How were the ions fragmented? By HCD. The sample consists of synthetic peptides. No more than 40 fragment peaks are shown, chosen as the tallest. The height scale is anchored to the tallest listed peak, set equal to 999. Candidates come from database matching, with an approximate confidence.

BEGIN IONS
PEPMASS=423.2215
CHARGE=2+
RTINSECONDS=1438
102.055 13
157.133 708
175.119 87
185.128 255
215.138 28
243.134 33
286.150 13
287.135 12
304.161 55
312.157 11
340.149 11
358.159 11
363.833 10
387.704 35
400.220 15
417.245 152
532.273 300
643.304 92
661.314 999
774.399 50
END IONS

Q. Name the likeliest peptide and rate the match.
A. ALEDIER 99%

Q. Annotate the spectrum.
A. 102.06 is E immonium | 157.13 is a(2) | 175.12 is y(1) | 185.13 is b(2) | 215.14 is internal LE-28 | 243.13 is internal LE | 286.15 is y(2)-18 | 287.14 is y(2)-17 | 304.16 is y(2) | 340.15 is internal LED-18 | 358.16 is internal LED | 387.70 is y(6)^2 | 400.22 is y(3)-17 | 417.25 is y(3) | 532.27 is y(4) | 643.30 is y(5)-18 | 661.31 is y(5) | 774.40 is y(6)

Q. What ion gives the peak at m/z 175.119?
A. For m/z 175.119, the assignment is y(1): the last residue (R), charge 1+.

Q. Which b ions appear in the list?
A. b2.

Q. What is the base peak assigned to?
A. The ion y(5) gives the peak at m/z 661.314; it corresponds to the last 5 residues (EDIER), charge 1+.